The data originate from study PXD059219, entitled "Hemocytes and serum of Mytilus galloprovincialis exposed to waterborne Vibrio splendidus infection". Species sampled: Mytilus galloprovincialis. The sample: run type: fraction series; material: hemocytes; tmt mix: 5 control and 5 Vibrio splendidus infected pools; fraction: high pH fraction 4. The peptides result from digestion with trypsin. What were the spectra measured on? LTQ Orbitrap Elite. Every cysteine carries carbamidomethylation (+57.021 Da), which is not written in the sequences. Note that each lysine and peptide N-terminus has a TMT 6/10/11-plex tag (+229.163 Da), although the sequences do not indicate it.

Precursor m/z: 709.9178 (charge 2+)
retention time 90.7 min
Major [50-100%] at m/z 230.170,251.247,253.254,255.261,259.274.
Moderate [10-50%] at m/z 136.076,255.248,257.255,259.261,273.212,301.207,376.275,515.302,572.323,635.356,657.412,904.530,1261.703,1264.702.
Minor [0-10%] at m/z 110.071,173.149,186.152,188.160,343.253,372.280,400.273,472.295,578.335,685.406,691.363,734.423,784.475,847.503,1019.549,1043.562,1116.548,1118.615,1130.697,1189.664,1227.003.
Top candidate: AVDGIVGSDK (very strong)
Modified residues: only the fixed ones | Precursor mass error: +2.0 ppm | Bonds covered: 8 of 9 | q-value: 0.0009 | Protein match: Dihydropteridine reductase (MGAL_10B048797, A0A8B6E8V1) | Position in protein: 64-73 | Species: Mytilus galloprovincialis | Order not shown by the fragments: S8-D9
Interpreted peaks: 230.170 -> whole tag; 273.212 -> a1; 301.207 -> b1; 372.280 -> a2; 376.275 -> y1; 400.273 -> b2; 515.302 -> b3; 572.323 -> b4; 578.335 -> y3; 635.356 -> y4; 657.412 -> a5; 685.406 -> b5; 734.423 -> y5; 784.475 -> b6; 847.503 -> y6; 904.530 -> y7; 1019.549 -> y8; 1043.562 -> b9; 1118.615 -> y9